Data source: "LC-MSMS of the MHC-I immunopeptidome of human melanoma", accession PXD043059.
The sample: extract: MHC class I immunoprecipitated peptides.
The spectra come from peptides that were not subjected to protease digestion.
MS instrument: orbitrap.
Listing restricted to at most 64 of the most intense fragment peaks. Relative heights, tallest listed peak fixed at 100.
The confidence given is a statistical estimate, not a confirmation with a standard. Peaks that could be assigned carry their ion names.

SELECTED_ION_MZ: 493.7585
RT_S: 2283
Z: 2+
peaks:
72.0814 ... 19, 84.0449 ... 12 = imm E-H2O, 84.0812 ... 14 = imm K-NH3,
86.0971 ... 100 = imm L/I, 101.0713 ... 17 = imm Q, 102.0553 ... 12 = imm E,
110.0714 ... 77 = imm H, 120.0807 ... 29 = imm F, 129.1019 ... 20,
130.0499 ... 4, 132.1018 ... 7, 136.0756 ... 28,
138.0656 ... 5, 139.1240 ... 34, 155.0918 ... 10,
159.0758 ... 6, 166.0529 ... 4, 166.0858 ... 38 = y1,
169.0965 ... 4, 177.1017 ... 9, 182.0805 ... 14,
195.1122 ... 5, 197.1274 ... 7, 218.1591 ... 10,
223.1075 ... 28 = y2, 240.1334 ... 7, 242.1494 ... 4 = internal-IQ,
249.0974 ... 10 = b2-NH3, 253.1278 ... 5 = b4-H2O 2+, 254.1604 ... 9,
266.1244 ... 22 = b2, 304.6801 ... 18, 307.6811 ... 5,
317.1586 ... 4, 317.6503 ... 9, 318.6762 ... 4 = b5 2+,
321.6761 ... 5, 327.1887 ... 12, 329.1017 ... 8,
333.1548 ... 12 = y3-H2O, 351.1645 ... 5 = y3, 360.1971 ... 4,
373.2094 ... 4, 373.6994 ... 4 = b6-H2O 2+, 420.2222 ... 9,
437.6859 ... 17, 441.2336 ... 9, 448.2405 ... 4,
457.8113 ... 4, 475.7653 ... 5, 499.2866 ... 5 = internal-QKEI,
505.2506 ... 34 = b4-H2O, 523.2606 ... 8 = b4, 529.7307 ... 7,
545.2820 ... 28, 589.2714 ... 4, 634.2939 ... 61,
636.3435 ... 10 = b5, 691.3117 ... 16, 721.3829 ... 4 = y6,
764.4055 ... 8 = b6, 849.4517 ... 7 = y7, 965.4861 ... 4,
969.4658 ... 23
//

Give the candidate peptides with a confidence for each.
HQKEIQGF
How sure: 99%

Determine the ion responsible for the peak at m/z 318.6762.
At m/z 318.6762 the ion is b5 2+, which denotes the first 5 residues (HQKEI), charge 2+.